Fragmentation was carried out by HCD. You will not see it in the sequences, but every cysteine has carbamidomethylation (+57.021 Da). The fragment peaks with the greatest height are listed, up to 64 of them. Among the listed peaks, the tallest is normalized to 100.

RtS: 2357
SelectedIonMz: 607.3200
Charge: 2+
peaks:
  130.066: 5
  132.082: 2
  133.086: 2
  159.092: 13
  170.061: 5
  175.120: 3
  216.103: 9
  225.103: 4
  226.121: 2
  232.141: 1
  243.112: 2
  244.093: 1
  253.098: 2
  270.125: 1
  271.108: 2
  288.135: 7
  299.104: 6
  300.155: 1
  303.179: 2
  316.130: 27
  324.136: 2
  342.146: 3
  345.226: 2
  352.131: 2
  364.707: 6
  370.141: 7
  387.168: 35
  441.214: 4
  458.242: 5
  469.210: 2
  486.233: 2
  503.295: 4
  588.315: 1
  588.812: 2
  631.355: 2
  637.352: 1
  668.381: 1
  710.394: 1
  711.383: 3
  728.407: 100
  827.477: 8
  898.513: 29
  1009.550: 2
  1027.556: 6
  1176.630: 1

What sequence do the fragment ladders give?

The precursor at m/z 607.3200 with charge 2+ has a neutral mass of 1212.625 Da.

Beginning at water plus a proton (19.018), read the y ions from the C-terminus:
y1 175.120: +156.102 = R
y2 232.141: +57.021 = G
y3 303.179: +71.038 = A
y5 503.295: +200.116 = a gap that may be L/I + S, or T + V (this step gives no order)
y6 631.355: +128.060 = Q
y7 728.407: +97.052 = P
y8 827.477: +99.070 = V
y9 898.513: +71.036 = A
y10 1027.556: +129.043 = E
From the end of the y ladder to the whole peptide (MH+): 186.08 = W

Reading from the N-terminal end, the b series starts at a proton (1.007):
b2 316.130: +315.123 = a gap that may be E + W (this step gives no order)
b3 387.168: +71.038 = A
b4 486.233: +99.065 = V

These singly charged ions give only part of the sequence: WEAVPQ<200.116>AGR.

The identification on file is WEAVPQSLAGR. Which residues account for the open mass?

Gap 200.116 -> SL (200.116)
The whole peptide comes to 1212.625 Da, against 1212.625 measured.

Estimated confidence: 0.99
Marked peaks: 175.120 -> y1, 232.141 -> y2, 303.179 -> y3, 503.295 -> y5, 631.355 -> y6, 728.407 -> y7, 364.707 -> y7(2+), 827.477 -> y8, 898.513 -> y9, 1027.556 -> y10, 316.130 -> b2, 387.168 -> b3, 486.233 -> b4, 710.394 -> y7-H2O, 711.383 -> y7-NH3, 1009.550 -> y10-H2O, 288.135 -> a2, 458.242 -> a4, 226.121 -> int PQ, 300.155 -> int EAV, 159.092 -> imm(W)